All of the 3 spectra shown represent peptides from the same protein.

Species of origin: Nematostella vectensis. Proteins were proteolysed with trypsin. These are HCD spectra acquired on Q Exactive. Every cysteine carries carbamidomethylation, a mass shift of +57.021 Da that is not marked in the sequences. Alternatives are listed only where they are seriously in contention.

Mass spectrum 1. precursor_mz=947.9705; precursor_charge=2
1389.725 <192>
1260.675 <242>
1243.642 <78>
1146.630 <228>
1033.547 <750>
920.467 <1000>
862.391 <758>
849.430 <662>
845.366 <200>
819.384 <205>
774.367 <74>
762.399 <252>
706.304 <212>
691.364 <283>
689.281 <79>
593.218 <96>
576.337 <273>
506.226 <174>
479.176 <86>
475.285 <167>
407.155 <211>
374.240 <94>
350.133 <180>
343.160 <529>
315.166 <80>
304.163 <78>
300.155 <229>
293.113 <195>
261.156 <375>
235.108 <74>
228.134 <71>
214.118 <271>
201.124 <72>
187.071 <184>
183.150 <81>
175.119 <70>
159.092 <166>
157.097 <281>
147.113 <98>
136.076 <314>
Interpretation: [+43.0058]-LGEYENLLASADTTLNK - 85%
Ions assigned: 147.113 -> y1+ | 261.156 -> y2+ | 374.240 -> y3+ | 475.285 -> y4+ | 576.337 -> y5+ | 691.364 -> y6+ | 762.399 -> y7+ | 849.430 -> y8+ | 920.467 -> y9+ | 1033.547 -> y10+ | 1146.630 -> y11+ | 1260.675 -> y12+ | 1389.725 -> y13+ | 157.097 -> b1+ | 214.118 -> b2+ | 343.160 -> b3+ | 506.226 -> b4+ | 862.391 -> b7+ | 1243.642 -> y12-NH3+ | 845.366 -> b7-NH3+ | 315.166 -> a3+ | 187.071 -> internal GE | 228.134 -> internal NL | 293.113 -> internal EY | 350.133 -> internal GEY | 407.155 -> internal YEN | 479.176 -> internal GEYE | 136.076 -> imm. Y

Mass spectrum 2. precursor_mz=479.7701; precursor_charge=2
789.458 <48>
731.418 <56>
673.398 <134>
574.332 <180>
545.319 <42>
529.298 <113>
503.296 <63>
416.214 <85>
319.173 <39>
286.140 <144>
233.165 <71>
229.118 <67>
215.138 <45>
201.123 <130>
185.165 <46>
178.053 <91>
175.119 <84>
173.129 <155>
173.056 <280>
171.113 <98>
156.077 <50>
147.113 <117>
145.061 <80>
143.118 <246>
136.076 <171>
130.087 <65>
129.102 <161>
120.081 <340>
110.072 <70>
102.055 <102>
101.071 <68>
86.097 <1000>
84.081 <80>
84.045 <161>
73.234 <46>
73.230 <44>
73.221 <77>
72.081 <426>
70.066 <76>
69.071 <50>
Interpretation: [+43.0058]-EIVASQIR - 90%
Ions assigned: 175.119 -> y1+ | 503.296 -> y4+ | 574.332 -> y5+ | 673.398 -> y6+ | 173.056 -> b1+ | 286.140 -> b2+ | 145.061 -> a1+ | 143.118 -> internal VA-CO | 171.113 -> internal VA | 72.081 -> imm. V | 84.045 -> imm. E-H2O | 86.097 -> imm. L/I | 101.071 -> imm. Q | 102.055 -> imm. E

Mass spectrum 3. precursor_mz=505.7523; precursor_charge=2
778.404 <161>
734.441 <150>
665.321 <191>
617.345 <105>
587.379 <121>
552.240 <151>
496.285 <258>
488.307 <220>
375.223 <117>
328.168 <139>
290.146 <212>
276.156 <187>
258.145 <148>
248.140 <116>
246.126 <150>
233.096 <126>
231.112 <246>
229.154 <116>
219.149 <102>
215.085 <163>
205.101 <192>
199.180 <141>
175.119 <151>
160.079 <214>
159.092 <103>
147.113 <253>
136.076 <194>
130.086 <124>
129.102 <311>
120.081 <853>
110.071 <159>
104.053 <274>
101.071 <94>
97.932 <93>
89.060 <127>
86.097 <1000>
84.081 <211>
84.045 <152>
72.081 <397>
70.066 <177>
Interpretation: MTLLFDDR - 99%
Ions assigned: 175.119 -> y1+ | 290.146 -> y2+ | 552.240 -> y4+ | 665.321 -> y5+ | 778.404 -> y6+ | 233.096 -> b2+ | 215.085 -> b2-H2O+ | 328.168 -> b3-H2O+ | 205.101 -> a2+ | 86.097 -> imm. L/I | 104.053 -> imm. M | 120.081 -> imm. F

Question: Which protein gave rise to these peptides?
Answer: VWFA domain-containing protein (NEMVEDRAFT_v1g242423, A7S2L7).

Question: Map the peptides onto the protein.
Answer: MTLLFDDR (82-89), EIVASQIR (278-285), LGEYENLLASADTTLNK (374-390).

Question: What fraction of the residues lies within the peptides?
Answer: Of the 398 residues in the protein, the peptides cover 33, or 8%.